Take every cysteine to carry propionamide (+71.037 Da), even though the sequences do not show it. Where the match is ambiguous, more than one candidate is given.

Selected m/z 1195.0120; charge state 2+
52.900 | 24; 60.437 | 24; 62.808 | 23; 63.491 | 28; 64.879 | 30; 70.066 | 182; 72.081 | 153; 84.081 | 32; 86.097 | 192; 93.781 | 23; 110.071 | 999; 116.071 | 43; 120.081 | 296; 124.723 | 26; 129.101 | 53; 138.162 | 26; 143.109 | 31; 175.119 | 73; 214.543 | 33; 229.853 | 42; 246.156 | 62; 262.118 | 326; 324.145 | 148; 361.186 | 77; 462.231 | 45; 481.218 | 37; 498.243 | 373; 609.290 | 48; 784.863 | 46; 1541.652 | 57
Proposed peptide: [Carbamyl]-AFVHWYVGEGM[Oxidation]EEGEFSEAR, tentative
Peak assignments: [(175.119, "y1"), (246.156, "y2"), (462.231, "y4"), (609.290, "y5"), (262.118, "b2"), (361.186, "b3"), (498.243, "b4"), (324.145, "internal HW"), (72.081, "imm V"), (110.071, "imm H"), (120.081, "imm F")]

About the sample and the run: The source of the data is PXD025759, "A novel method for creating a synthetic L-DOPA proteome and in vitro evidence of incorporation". Organism of origin: Homo sapiens. Sample conditions: strain: SH-SY5Y; material: cell lysate tryptic digest (pooled, untreated cells); treatment: tyrosinase conversion; dose: tyrosinase:peptide 1:1. The peptides result from digestion with trypsin. The spectra were recorded on Q Exactive.